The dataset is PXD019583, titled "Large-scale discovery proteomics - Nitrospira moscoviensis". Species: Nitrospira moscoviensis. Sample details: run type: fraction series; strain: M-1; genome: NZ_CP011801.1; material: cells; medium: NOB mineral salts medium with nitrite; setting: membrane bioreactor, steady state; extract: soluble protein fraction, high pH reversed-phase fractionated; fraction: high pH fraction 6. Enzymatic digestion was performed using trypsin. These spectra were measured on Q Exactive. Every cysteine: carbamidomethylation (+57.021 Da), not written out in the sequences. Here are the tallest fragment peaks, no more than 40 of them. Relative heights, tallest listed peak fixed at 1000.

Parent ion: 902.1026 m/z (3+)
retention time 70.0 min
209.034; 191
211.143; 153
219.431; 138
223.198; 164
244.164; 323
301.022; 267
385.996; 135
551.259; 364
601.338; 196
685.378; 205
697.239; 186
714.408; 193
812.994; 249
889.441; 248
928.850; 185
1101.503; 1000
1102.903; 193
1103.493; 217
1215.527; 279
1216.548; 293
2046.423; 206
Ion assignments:
* 889.441 = y7
* 1101.503 = y9
* 551.259 = y9^2
* 601.338 = b6
* 714.408 = b7
Sequences that fit:
1. KSTNVALSSIM[Oxidation]GGQVNPDEVAHFMR - 60%
2. another sequence or form - 40%
Observed mass: 2703.286 Da